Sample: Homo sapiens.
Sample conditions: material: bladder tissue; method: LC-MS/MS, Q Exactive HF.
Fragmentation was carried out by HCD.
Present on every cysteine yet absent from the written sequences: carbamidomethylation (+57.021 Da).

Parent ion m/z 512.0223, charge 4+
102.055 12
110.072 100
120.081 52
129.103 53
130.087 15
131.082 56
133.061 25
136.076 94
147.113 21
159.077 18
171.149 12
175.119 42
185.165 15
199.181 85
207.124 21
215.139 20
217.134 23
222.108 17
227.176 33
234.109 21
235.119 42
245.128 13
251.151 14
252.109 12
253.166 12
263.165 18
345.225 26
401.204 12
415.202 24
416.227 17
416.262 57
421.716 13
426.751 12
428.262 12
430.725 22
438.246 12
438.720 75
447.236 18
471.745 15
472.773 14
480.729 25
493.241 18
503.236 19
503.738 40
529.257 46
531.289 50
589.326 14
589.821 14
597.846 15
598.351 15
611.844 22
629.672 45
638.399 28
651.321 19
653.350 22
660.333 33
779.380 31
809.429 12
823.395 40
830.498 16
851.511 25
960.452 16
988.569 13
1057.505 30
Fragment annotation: 175.119 y1 +R, 345.225 y3 +GL, 416.262 y4 +A, 531.289 y5 +D, 660.333 y6 +E, 823.395 y7 +Y, 960.452 y8 +H, 480.729 y8^2+, 1057.505 y9 +P, 529.257 y9^2+, 629.672 y16^3+, 653.350 y17^3+ +A, 159.077 b2 +SA, 428.262 b4 +LR, 638.399 b6 +PI, 851.511 b8 +VN, 988.569 b9 +H, 611.844 b11^2+ +PH, 131.082 a2, 207.124 HP-CO internal, 235.119 HP internal, 252.109 NH internal, 102.055 imm. E, 110.072 imm. H, 136.076 imm. Y
Proposed sequence: SALRPIVNHPHYEDAGLR
Chance of being right: 99%
Calculated mass: 2044.0603 Da | Error: -0.1 ppm | Intensity explained: 50% | From protein: Protein C-mannosyl-transferase DPY19L1 (DPY19L1, Q2PZI1) | Position in protein: 565-582 | Taxon: Homo sapiens | Order taken from the database: L3-R4, P5-I6, V7-N8, G16-L17